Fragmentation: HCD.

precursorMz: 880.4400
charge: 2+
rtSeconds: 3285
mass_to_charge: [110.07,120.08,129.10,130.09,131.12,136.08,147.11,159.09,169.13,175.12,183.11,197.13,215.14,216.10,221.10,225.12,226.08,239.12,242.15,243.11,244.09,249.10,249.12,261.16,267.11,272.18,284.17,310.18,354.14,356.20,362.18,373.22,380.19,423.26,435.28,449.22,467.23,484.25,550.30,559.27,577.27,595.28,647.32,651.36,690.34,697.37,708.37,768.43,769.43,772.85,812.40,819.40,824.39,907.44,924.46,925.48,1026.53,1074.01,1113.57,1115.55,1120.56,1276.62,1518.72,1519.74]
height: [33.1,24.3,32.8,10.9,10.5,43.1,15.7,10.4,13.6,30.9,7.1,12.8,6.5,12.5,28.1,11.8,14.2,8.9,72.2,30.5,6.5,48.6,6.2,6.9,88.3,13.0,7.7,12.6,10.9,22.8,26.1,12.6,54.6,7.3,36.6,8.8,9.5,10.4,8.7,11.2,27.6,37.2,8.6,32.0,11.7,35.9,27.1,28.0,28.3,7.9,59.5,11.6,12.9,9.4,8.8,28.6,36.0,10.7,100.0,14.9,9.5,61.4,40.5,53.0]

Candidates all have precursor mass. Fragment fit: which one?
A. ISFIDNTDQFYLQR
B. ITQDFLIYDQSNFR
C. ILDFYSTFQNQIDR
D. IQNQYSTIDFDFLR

Selected: D, IQNQYSTIDFDFLR. How many b and y ions match? 2 for A, 2 for B, 2 for C and 14 for D.

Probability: 99%
Assigned peaks: 120.08 = F immonium, 136.08 = Y immonium, 175.12 = y1, 197.13 = internal TI-H2O, 215.14 = internal TI, 225.12 = b2-NH3, 242.15 = b2, 243.11 = internal QN, 261.16 = internal FL, 356.20 = b3, 435.28 = y3, 467.23 = b4-NH3, 484.25 = b4, 550.30 = y4, 647.32 = b5, 697.37 = y5, 812.40 = y6, 925.48 = y7, 1026.53 = y8, 1113.57 = y9, 1276.62 = y10, 1518.72 = y12